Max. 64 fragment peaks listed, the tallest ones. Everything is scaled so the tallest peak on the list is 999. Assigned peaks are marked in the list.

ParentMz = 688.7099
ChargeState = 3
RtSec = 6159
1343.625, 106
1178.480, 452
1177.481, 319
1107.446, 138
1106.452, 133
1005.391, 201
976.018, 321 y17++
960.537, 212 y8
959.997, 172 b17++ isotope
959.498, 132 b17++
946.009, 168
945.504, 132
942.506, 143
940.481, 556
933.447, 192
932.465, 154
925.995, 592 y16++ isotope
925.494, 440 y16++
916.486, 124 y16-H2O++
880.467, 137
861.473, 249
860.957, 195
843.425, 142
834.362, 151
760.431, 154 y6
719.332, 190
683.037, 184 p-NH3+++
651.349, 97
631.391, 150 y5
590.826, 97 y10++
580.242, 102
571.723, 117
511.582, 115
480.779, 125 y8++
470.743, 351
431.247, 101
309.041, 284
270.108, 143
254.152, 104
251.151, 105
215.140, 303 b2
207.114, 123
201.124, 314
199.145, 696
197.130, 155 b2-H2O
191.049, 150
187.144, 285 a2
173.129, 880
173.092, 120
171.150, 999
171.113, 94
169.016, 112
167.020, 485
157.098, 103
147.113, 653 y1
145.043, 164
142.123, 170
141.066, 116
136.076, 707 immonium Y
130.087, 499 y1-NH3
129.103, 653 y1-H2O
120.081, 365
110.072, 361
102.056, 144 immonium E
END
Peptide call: LTEAARELGYSLEQRTVK
Certainty: 90%
Modified residues: none
Molecular formula: C89H150N26O30
Mass error: +3.3 ppm
Organism: Homo sapiens
Neutral mass: 2063.108 Da
Residues whose order the peaks leave open: E3-L8, G9-Y10, S11-L12, Q14-V17

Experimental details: The material is from Homo sapiens. Experimental condition: method: Q Exactive, LC-MS/MS. Protease for the digest: trypsin. Fragmentation | HCD.